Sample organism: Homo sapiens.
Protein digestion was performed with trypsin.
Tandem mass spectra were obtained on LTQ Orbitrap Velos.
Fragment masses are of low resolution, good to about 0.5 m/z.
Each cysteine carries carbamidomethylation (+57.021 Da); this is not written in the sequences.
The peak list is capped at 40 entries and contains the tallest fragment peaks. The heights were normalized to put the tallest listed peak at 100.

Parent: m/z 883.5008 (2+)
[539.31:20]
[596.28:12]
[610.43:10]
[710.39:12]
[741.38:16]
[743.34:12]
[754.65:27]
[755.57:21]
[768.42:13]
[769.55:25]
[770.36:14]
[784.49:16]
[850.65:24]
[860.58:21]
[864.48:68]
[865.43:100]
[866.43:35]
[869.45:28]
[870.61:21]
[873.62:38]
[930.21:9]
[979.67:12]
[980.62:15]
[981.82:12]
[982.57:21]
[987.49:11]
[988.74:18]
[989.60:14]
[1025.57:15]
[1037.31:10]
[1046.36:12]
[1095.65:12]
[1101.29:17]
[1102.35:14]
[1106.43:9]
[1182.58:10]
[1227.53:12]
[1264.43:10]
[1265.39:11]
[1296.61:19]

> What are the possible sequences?
IAEGVNSLLQMAGLLAR(+10) [almost certain]

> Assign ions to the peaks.
869.45	y8
982.57	y9
539.31	y5
1296.61	y12
784.49	b8
741.38	y7
1025.57	b10
1227.53	b12
1095.65	y10
610.43	y6
1182.58	y11

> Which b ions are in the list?
b8, b10 and b12.